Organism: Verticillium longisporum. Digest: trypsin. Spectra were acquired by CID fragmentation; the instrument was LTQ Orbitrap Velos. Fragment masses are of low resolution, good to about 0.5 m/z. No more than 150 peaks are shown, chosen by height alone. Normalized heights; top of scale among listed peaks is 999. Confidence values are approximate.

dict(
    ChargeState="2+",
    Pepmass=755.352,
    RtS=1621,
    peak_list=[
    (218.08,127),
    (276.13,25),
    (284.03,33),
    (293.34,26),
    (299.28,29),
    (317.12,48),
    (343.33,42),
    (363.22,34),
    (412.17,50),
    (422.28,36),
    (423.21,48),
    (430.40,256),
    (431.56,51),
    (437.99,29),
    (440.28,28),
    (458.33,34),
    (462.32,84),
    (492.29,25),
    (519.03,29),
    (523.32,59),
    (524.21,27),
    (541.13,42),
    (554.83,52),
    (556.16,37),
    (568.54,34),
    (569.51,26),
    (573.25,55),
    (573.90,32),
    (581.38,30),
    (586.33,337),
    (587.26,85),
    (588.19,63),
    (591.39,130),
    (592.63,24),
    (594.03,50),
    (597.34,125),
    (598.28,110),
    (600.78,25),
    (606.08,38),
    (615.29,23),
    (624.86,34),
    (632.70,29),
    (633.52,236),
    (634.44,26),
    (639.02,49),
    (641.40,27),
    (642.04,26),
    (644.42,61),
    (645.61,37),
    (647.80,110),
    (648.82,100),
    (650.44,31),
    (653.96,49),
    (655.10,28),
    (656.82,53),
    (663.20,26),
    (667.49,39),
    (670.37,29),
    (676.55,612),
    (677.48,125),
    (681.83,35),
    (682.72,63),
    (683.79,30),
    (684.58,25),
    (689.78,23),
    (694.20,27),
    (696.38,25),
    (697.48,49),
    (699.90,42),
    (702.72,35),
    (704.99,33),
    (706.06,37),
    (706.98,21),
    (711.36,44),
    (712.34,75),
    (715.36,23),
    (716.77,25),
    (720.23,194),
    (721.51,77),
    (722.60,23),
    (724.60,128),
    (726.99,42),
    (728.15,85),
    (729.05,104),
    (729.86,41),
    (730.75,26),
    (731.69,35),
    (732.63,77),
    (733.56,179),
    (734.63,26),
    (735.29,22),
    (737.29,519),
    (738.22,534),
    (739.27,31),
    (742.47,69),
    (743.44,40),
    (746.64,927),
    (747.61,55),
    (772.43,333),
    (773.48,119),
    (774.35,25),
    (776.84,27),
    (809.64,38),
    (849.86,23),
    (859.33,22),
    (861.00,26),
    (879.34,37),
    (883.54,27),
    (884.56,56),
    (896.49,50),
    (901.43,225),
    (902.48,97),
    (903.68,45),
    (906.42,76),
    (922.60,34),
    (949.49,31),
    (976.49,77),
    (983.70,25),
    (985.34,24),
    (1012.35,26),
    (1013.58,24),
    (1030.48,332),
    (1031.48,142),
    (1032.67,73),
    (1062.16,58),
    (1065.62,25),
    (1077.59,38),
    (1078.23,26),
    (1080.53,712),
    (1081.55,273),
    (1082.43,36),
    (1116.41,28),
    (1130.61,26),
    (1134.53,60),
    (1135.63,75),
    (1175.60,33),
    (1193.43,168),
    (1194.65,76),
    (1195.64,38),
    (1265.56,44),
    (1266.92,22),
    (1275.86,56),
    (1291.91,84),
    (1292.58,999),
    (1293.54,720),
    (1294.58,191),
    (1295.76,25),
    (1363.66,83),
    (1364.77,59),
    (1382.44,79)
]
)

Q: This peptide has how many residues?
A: Number of residues: 13.

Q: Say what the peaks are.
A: [(218.08, "y2"), (430.40, "y4"), (586.33, "y5"), (772.43, "y6"), (901.43, "y7"), (1030.48, "y8"), (1193.43, "y9"), (597.34, "y9^2"), (1294.58, "y10"), (647.80, "y10^2"), (676.55, "y11^2"), (317.12, "b4"), (738.22, "b7"), (1080.53, "b9"), (1292.58, "b11"), (1363.66, "b12"), (412.17, "y4-H2O"), (462.32, "b5-H2O"), (720.23, "b7-H2O"), (906.42, "b8-H2O"), (746.64, "prec-H2O^2"), (431.56, "y4 isotope"), (587.26, "y5 isotope"), (739.27, "b7 isotope"), (773.48, "y6 isotope"), (902.48, "y7 isotope"), (1031.48, "y8 isotope"), (1081.55, "b9 isotope"), (1293.54, "b11 isotope"), (1295.76, "y10 isotope"), (1364.77, "b12 isotope")]

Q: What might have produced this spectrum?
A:
* SAGTYEEWRPDAK [secure]

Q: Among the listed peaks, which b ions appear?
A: b4, b7, b9, b11 and b12.